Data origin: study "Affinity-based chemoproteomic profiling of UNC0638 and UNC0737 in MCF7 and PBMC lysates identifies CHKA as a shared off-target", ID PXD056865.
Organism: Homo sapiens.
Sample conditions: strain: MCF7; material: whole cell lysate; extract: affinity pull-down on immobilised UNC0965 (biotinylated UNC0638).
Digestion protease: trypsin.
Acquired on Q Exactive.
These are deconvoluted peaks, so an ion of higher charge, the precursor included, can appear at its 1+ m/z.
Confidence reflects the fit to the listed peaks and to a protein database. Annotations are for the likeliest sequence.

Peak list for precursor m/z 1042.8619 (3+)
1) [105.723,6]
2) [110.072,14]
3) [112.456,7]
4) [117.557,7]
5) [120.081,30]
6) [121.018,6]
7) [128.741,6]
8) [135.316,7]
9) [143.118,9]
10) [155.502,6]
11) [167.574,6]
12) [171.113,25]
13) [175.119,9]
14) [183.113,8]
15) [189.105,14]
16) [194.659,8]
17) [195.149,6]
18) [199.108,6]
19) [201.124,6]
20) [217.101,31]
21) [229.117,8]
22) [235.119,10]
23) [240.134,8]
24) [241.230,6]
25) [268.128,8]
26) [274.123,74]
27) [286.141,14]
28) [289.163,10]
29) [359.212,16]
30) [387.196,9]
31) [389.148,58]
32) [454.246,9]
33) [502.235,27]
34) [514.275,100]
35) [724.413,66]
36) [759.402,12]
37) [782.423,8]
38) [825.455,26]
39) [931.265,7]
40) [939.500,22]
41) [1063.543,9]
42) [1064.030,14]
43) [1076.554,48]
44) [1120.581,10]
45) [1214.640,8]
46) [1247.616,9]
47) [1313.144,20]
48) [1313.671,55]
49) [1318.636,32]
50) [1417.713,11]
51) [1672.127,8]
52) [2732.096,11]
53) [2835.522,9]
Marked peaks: 110.072 [imm. H], 120.081 [imm. F], 143.118 [int(GL-CO)], 171.113 [int(GL)], 175.119 [y1], 189.105 [a2], 199.108 [int(PT)], 201.124 [int(LD-CO)], 217.101 [b2], 229.117 [int(LD)], 274.123 [b3], 286.141 [int(GLD)], 289.163 [y3], 389.148 [int(CGLD)], 502.235 [b5], 514.275 [y5], 724.413 [y7], 825.455 [y8], 939.500 [y9], 1063.543 [y19++], 1076.554 [y10], 1417.713 [y13]
Matches:
1. ICGLDPTSTLGIYFEVVNQHNTPIPQGGR	high, 90%
Modified residues: none
Calculated monoisotopic mass: 3125.5604 Da
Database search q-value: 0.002
From protein: Protein transport protein Sec23B (SEC23B, Q15437)
Taxon: Homo sapiens
Precursor neutral mass: 3125.564 Da
Stretches of unproven order: I1-C2, L4-D5, P6-L10, G11-V16, V17-Q19, P23-I24, P25-Q26